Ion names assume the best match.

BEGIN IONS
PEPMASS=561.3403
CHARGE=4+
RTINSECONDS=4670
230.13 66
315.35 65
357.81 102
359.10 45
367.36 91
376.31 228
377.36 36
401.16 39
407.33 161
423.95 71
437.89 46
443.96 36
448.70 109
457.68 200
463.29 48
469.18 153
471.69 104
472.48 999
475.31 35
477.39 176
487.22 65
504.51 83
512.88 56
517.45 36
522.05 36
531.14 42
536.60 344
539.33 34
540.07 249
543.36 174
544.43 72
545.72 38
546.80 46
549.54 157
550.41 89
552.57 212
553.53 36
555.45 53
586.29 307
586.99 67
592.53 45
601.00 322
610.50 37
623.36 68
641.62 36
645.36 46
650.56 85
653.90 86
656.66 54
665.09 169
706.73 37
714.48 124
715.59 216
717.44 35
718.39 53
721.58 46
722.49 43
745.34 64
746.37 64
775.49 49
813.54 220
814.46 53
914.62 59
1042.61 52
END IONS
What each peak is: {"472.48": "b(4)++", "536.60": "b(5)++ or y(7)++", "586.29": "y(3) or y(8)++", "376.31": "y(1)", "477.39": "y(6)-H2O++", "714.48": "y(4)", "357.81": "y(4)++", "650.56": "y(9)++", "377.36": "y(1) iso1"}
Possible identities:
1) (+229.16)-K(+229.16)LNEQVTQEQPLK(+229.16) (confidence 0.95)
Modified residues: a TMT 6/10/11-plex tag on the N-terminus, a TMT 6/10/11-plex tag on K1 and a TMT 6/10/11-plex tag on K13 | Precursor error: +0.9 ppm | Share of listed intensity explained: 34% | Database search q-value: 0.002 | Protein: Protein RRP5 homolog (PDCD11, Q14690) | Position in protein: 122-134 | Taxon: Homo sapiens | Precursor neutral mass: 2241.332 Da | Order not fixed by the main ion series: K1-E4, Q5-E9, Q10-L12

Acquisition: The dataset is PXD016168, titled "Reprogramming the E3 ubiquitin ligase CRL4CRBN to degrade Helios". The origin of the sample is Homo sapiens. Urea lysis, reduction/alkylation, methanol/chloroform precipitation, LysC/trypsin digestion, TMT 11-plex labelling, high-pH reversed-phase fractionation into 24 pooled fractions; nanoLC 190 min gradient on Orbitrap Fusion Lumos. Protease: trypsin. MS/MS on Orbitrap Fusion Lumos, fragmentation by CID. Expect fragment mass errors of up to 0.5 m/z.